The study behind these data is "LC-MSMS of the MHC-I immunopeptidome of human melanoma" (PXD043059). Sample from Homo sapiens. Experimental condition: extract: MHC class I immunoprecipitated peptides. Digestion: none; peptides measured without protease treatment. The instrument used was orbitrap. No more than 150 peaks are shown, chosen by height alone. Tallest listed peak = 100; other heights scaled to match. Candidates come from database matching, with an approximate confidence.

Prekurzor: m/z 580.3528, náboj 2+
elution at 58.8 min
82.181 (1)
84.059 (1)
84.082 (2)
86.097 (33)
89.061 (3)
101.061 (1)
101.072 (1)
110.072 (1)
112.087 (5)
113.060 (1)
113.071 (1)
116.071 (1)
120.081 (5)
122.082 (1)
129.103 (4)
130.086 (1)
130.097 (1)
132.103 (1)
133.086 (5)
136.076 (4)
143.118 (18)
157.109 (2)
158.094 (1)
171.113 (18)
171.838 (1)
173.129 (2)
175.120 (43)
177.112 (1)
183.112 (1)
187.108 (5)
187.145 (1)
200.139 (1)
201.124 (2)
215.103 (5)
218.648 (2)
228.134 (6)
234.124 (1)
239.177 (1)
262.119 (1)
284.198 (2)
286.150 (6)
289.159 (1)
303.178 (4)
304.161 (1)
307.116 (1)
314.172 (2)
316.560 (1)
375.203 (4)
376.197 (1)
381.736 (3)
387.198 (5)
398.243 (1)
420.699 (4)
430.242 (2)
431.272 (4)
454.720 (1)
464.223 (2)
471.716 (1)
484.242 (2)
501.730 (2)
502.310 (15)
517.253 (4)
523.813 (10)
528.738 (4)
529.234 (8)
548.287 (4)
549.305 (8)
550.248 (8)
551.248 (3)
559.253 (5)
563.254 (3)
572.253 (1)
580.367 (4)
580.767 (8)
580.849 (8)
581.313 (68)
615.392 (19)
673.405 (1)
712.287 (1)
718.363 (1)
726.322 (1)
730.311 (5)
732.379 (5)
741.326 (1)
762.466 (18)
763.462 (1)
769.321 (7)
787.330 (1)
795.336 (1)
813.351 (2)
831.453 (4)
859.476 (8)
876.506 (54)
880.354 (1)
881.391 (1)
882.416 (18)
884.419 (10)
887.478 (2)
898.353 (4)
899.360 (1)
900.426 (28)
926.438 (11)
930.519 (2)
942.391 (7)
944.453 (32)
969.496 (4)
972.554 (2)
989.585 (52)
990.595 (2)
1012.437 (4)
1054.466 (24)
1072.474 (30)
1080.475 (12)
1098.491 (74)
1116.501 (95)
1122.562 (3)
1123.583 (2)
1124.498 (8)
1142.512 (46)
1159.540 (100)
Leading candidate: AVINFLAKQR
Confidence: 0.99
Formula: C53H90N16O13
Mass error: +3.2 ppm
Intensity explained: 29%
Backbone bonds with an ion: 8 of 9
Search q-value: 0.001
Species: Homo sapiens
Residues the ladder does not order: A1-V2
Marked peaks: y7 at 876.506, y8 at 989.585, y1 at 175.120, L/I immonium at 86.097, y5 at 615.392, a2 at 143.118, y6 at 762.466, b2 at 171.113, y4 at 502.310, y7-NH3 at 859.476, y2-NH3 at 286.150, F immonium at 120.081, R-NH3 immonium at 112.087, int(INF) at 375.203, y2 at 303.178, y3 at 431.272, y6++ at 381.736, y1-H2O at 157.109, y8-NH3 at 972.554, y7-NH3++ at 430.242, y8 isotope at 990.595, b3 at 284.198, K-NH3 immonium at 84.082, y1-NH3 at 158.094, b4 at 398.243, Q immonium at 101.072, y6 isotope at 763.462